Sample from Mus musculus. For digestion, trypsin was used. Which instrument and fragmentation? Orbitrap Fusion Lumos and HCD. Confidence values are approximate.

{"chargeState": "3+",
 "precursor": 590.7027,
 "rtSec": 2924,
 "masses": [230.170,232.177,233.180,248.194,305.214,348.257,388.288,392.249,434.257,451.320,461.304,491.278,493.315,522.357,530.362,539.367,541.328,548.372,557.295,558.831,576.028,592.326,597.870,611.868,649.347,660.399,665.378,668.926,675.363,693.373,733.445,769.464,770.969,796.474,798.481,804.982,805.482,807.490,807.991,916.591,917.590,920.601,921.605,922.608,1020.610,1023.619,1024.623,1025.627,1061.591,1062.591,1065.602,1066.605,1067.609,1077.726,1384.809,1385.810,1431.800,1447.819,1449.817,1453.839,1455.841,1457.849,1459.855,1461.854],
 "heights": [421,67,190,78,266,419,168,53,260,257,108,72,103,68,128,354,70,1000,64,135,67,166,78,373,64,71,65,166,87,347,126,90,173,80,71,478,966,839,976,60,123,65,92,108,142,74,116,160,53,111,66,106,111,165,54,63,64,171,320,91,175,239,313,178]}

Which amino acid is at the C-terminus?
The residue is lysine (K).

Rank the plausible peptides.
* [TMTpro]-EGTTPK[TMTpro]PK[TMTpro] 0.99

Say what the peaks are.
548.372 y2; 611.868 b6^2; 539.367 y4^2; 693.373 b4; 305.214 intact tag; 434.257 b1; 451.320 y1; 668.926 y7^2; 592.326 b3; 1077.726 y4; 530.362 y2-H2O; 675.363 b4-H2O; 491.278 b2; 660.399 b7^2; 665.378 a4

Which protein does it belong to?
Large ribosomal subunit protein eL37 (Rpl37, Q9D823), residues 80 to 87.

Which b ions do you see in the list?
b1, b2, b3, b4, b6 and b7.

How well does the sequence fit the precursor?
The calculated value is m/z 590.7029, and the resulting error is -0.3 ppm.

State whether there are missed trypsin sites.
Zero missed sites.